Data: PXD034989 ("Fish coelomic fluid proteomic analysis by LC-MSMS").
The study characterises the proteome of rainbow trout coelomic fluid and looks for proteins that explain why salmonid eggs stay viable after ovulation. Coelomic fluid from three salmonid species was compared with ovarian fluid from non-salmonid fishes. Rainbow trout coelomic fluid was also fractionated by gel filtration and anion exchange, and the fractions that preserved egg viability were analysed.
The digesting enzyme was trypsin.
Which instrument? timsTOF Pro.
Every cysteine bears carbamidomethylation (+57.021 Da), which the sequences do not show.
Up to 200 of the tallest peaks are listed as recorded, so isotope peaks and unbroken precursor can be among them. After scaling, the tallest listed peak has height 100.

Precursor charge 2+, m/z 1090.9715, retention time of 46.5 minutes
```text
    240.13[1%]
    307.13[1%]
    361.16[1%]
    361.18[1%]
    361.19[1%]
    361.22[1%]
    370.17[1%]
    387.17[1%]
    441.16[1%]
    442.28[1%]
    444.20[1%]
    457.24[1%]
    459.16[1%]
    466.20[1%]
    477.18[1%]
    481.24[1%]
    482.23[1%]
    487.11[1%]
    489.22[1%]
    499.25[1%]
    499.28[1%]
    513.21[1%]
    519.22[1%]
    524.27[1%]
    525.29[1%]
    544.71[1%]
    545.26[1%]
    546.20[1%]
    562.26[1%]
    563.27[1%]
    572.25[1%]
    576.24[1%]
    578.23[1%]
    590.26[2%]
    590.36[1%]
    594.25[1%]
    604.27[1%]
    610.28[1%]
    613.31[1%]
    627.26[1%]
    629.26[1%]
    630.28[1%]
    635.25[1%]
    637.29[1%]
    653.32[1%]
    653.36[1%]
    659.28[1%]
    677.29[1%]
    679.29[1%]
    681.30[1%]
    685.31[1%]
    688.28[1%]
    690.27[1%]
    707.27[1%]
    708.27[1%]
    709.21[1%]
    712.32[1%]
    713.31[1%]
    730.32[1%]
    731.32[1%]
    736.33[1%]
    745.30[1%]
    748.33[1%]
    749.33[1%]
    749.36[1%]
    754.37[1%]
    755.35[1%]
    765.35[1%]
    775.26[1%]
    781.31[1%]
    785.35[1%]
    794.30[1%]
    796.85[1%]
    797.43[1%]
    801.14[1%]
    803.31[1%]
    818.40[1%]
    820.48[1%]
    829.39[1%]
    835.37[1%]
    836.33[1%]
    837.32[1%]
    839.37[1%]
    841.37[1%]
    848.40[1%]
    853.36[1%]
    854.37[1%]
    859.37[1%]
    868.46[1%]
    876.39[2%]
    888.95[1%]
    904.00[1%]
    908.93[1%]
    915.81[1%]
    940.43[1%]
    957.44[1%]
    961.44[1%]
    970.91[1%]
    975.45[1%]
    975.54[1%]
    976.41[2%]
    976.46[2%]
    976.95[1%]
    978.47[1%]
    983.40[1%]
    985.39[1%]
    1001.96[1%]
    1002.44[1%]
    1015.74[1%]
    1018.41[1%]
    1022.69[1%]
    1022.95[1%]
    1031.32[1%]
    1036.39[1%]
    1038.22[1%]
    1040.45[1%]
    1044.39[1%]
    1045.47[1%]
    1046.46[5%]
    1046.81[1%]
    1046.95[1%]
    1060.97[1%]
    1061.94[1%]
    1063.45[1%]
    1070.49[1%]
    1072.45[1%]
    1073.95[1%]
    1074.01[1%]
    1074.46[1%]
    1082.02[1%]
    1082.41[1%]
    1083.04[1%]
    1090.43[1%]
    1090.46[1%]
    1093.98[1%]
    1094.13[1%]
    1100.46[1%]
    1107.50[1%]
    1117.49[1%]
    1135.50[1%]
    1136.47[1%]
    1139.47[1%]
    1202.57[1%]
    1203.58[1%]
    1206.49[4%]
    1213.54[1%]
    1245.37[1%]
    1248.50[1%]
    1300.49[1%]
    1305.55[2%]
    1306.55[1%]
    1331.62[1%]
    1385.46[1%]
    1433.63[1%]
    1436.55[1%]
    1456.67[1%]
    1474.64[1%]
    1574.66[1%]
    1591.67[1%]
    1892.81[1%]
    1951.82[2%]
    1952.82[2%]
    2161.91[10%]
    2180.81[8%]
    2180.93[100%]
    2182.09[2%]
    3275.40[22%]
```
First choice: TQSCISAQVCPLEEGCGER 0.99
Formula: C85H141N27O34S3; Monoisotopic mass: 2179.9296 Da; Measured neutral mass: 2179.928 Da; Stretches of unproven order: S3-C4, P11-L12, G15-R19
Fragment ions: 2180.93 precursor, 1046.46 y9, 1206.49 y10, 1952.82 y17+i, 1951.82 y17, 876.39 b8, 1305.55 y11, 976.41 y17(2+), 590.26 b5, 1040.45 y18(2+), 677.29 b6, 975.45 b9, 1306.55 y11+i, 836.33 y7, 748.33 b7, 578.23 y5, 749.33 b7+i, 707.27 y6, 1135.50 b10, 708.27 y6+i, 957.44 b9-18, 730.32 b7-18, 572.25 b5-18, 477.18 b4, 562.26 a5, 1591.67 y14, 659.28 b6-18, 1456.67 b13-18, 1574.66 y14-17